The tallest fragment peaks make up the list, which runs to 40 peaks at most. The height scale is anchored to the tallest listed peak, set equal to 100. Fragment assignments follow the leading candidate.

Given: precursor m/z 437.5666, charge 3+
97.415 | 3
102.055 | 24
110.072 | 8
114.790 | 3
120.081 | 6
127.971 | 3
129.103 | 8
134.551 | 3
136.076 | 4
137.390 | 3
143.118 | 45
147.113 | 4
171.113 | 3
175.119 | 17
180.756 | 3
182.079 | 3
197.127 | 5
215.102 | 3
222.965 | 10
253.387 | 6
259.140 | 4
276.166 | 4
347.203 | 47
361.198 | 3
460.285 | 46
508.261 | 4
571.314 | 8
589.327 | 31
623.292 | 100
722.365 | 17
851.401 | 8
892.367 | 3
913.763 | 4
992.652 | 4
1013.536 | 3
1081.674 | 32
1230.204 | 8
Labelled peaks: 175.12 is y1, 276.17 is y2, 347.20 is y3, 460.29 is y4, 589.33 is y5, 361.20 is b3, 508.26 is b4, 623.29 is b5, 722.37 is b6, 851.40 is b7, 259.14 is y2-NH3, 571.31 is y5-H2O, 215.10 is DV internal, 102.06 is immonium E, 120.08 is immonium F
Candidates, best first:
* RFGFDVELATR (very strong, 99%)
Modifications: none
Calculated monoisotopic mass: 1309.6779 Da
Intensity explained: 66%
Source protein: PfkB family carbohydrate kinase (NVIE_005540, A0A060HDE7)
Position in protein: 38-48
Protein's organism: Nitrososphaera viennensis

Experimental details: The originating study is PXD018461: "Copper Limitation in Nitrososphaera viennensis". Organism: Nitrososphaera viennensis EN76. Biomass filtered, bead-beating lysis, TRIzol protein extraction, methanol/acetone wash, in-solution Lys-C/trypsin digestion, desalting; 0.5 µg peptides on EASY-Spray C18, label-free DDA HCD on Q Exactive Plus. Conditions of this sample: strain: EN76; material: cells; treatment: copper limitation (TETA chelator); time: 13 days; extract: TRIzol protein extract. Protein digestion was performed with trypsin. Spectra from Q Exactive Plus. Fragments with a clear isotope pattern were recalculated as singly charged ions.